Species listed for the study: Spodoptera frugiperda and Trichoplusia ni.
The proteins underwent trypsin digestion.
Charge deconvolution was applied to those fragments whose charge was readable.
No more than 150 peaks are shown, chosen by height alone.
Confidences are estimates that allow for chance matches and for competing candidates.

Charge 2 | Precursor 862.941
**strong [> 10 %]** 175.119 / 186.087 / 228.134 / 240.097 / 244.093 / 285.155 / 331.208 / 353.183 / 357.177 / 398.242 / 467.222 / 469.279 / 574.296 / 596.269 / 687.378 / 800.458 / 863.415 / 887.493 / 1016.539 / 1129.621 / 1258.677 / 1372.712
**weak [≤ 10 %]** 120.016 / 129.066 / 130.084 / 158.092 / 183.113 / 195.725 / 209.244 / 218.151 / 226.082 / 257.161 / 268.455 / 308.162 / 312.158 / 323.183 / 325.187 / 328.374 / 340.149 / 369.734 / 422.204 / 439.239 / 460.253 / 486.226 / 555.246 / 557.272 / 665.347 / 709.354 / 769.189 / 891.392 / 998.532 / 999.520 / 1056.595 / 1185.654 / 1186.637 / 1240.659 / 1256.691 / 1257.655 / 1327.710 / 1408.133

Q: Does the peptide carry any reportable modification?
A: Yes. Modification entry: cyclisation to pyroglutamate on the N-terminus.

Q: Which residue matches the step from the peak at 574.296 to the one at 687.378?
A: The residue mass of leucine or isoleucine (L/I) is 113.084, which matches the gap of 113.082.

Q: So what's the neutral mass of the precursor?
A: 1723.867 Da; that is (m/z − 1.00728) times 2.

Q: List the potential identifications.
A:
1) [-17.0265]-QQINELESIINEGVR, probability 0.99

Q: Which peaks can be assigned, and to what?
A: 1016.539 is y9, 887.493 is y8, 596.269 is b5, 1129.621 is y10, 687.378 is y6, 574.296 is y5, 244.093 is NE internal, 357.177 is INE internal, 1372.712 is y12, 800.458 is y7, 467.222 is b4, 331.208 is y3, 1258.677 is y11, 240.097 is b2, 353.183 is b3, 175.119 is y1, 228.134 is IN internal, 226.082 is NE-H2O internal, 998.532 is y9-H2O, 325.187 is a3, 460.253 is y4, 999.520 is y9-NH3, 257.161 is y2-NH3, 709.354 is b6, 1240.659 is y11-H2O, 557.272 is y5-NH3, 158.092 is y1-NH3

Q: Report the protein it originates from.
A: Vinculin (LOC113497872, A0A7E5VYM8, Trichoplusia ni), residues 357 to 371.